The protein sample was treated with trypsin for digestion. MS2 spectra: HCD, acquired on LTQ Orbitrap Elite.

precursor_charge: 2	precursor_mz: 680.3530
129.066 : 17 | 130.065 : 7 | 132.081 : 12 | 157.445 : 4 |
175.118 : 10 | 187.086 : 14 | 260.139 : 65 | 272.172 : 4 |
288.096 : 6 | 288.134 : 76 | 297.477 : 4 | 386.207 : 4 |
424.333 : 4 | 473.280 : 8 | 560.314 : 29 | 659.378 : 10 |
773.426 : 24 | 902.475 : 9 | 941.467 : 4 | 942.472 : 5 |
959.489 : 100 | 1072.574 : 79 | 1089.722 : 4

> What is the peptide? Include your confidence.
* TWIGENVSGLQR (confident, 99%)

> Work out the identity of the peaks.
m/z 175.118: y1
m/z 473.280: y4
m/z 560.314: y5
m/z 659.378: y6
m/z 773.426: y7
m/z 902.475: y8
m/z 959.489: y9
m/z 1072.574: y10
m/z 288.134: b2
m/z 260.139: a2

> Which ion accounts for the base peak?
m/z 959.489 represents y9, namely the last 9 residues (GENVSGLQR), charge 1+.

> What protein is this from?
Coactosin-like protein (COTL1, Q14019), residues 80 to 91.

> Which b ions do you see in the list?
b2.

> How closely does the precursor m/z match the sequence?
The error is -2.1 ppm, given a calculated m/z of 680.3544.